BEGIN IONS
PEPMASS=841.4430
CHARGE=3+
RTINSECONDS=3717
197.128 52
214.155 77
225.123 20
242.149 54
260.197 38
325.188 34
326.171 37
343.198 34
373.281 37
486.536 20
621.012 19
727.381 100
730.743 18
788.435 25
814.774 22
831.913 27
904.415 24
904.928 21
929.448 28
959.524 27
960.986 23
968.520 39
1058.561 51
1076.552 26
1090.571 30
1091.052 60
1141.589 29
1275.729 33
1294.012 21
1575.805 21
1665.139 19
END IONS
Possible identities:
  QITPM[+15.9949]GGFVHYGEVKNDFILLK: 0.90
Molecular formula: C117H180N28O32S
Explained intensity: 60%
Bond coverage: 7 of 21
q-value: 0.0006
Order taken from the database: Q1-I2, P4-M5, G6-V9, H10-Y11, G12-I19, L21-K22
Interpreted peaks:
* 214.155 = a2+
* 225.123 = b2-NH3+
* 242.149 = b2+
* 260.197 = y2+
* 325.188 = b3-H2O+
* 326.171 = b3-NH3+
* 343.198 = b3+
* 373.281 = y3+
* 727.381 = y19+++
* 788.435 = y13++
* 929.448 = b9-H2O+
* 968.520 = y17++
* 1058.561 = y19-CH4SO++
* 1090.571 = y19++
* 1275.729 = y11+

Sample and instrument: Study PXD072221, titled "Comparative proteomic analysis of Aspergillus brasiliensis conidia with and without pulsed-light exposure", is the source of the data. In terms of species, the sample is from Aspergillus brasiliensis CBS 101740. The sample: strain: CBS 101740; material: conidia; treatment: untreated control; dose: 0 J/cm2. Digestion: trypsin. Analysis was carried out on Q Exactive HF.